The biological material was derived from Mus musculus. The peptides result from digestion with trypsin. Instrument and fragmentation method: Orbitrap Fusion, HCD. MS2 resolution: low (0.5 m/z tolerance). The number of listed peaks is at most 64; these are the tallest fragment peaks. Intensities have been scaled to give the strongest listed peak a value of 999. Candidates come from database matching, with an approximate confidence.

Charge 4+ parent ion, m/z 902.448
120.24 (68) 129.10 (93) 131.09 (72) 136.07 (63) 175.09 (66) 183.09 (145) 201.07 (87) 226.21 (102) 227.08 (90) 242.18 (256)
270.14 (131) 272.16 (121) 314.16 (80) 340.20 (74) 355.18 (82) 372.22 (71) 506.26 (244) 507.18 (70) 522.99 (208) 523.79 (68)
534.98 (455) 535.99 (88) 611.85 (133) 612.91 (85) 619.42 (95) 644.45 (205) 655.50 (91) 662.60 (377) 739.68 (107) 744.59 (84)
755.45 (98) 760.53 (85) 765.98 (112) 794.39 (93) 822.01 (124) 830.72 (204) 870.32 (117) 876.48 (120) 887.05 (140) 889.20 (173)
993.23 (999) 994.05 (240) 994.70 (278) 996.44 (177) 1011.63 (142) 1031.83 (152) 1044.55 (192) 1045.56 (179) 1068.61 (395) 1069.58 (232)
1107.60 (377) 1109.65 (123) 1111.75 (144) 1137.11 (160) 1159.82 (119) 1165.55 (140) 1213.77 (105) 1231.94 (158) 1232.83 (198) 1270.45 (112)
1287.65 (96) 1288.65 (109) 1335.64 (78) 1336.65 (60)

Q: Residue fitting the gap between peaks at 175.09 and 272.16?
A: gap=97.07; residue=proline (P); residue mass=97.05

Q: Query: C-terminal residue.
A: Arginine [R].

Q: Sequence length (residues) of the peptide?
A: Length: 32 residues.

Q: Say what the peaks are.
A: y17++ (993.23) | y17+++ (662.60) | y4+ (506.26) | y11++ (644.45) | b2-H2O+ (183.09) | y31+++ (1165.55) | y23+++ (887.05) | b3-H2O+ (270.14) | y2+ (272.16) | y7+ (876.48) | y13++ (765.98) | b14++ (755.45) | y11+ (1287.65) | y5+ (619.42) | b2+ (201.07) | y4+ M+1 (507.18) | y1+ (175.09)

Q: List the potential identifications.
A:
- LSSPELPKPWDSGDLPLDEENPNSLQELPHPR - confident

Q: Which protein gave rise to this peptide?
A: Protein TALPID3 (Talpid3, E9PV87), residues 1144 to 1175 (other genes whose proteins hold it: 2).

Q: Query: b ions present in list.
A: b2 and b14.